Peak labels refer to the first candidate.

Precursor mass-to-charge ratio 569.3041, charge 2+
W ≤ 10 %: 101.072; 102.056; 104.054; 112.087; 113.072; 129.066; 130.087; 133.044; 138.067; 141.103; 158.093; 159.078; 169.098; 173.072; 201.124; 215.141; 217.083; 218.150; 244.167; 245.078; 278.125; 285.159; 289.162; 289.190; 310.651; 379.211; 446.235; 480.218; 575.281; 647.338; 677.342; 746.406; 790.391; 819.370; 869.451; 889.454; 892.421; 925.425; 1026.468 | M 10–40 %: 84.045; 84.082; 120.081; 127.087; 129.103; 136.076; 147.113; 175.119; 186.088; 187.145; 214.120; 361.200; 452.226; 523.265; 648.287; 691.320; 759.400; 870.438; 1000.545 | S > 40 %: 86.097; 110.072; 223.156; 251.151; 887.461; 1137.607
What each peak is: 110.072 [imm H], 1137.607 [parent], 887.461 [y8], 86.097 [imm L/I], 251.151 [b2], 223.156 [a2], 1000.545 [y9], 175.119 [y1], 759.400 [y7], 870.438 [y8-NH3], 84.045 [imm E-H2O], 361.200 [b3-H2O], 101.072 [imm Q], 102.056 [imm E], 158.093 [y1-NH3], 575.281 [y5], 869.451 [y8-H2O], 446.235 [y4], 379.211 [b3], 112.087 [imm R-NH3]
Proposed peptide: HLQALEEAAR, probability 99%
Chemical formula: C48H80N16O16
Theoretical neutral mass: 1136.5938 Da
Error: -0.2 ppm
Explained intensity: 58%
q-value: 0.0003
Measured neutral mass: 1136.594 Da
Order taken from the database: A4-L5, E7-A9

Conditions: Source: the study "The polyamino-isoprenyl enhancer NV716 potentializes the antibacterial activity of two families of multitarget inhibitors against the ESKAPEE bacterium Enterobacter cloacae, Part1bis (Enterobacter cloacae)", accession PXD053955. Organism(s): Enterobacter cloacae. Cells treated overnight with probe plus NV716 were bead-lysed, clicked to desthiobiotin-PEG3-azide and enriched on streptavidin. Proteins ran briefly into a NuPAGE gel and were trypsin digested. LC-MS/MS ran on a Q Exactive Plus with HCD, label-free quantification. Sample conditions: strain: ATCC 23355; material: cell lysate; extract: streptavidin enrichment of click-labelled proteins. Proteins were digested with trypsin. Tandem mass spectra were obtained on Q Exactive Plus. Processing: isotope clusters collapsed and converted to charge 1; other peaks left as measured.